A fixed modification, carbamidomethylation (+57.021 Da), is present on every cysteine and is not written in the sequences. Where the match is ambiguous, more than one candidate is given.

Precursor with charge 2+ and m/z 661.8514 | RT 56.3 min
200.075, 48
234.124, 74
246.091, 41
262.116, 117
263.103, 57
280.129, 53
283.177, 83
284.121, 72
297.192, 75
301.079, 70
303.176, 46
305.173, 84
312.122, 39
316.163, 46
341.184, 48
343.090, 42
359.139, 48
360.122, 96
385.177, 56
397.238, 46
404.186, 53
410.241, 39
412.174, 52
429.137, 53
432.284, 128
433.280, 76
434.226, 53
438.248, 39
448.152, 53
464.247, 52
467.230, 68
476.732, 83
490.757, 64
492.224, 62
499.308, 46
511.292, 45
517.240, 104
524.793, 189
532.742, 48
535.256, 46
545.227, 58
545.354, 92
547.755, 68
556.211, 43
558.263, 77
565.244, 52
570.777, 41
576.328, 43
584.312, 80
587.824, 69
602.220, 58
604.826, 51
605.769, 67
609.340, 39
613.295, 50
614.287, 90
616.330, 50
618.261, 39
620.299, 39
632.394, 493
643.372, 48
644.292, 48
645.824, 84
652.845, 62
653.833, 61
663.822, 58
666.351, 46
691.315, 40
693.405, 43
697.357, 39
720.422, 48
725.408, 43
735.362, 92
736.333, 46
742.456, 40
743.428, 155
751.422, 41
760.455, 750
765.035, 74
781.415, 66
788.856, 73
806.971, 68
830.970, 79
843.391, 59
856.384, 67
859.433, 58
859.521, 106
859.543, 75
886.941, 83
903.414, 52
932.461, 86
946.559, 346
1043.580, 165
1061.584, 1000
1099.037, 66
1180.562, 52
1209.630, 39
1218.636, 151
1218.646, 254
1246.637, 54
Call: NFN(deam)SVQSITLAK - confident
Precursor mass error: +0.4 ppm; Backbone bonds with an ion: 7 of 11; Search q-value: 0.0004; Source protein: Quinol:cytochrome c oxidoreductase iron-sulfur protein (SAMN05444388_101280, A0A1M5G6W1); Taxon: Flavobacterium johnsoniae; Stretches of unproven order: S7-I8, T9-K12
Matched peaks:
234.12	a2
262.12	b2
263.10	internal FN(deam)
359.14	b3-H2O
360.12	b3-NH3
432.28	y4
545.23	b5-H2O
604.83	y11++
632.39	y6
652.85	parent-H2O++
691.32	b6
742.46	y7-H2O
743.43	y7-NH3
760.46	y7
859.52	y8
946.56	y9
1043.58	y10-H2O
1061.58	y10

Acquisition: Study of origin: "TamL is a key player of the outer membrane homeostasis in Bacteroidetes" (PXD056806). This sample is of Flavobacterium johnsoniae origin. Recorded for this sample: medium: CYE medium. The digesting enzyme was trypsin. Note that the instrument was timsTOF Pro.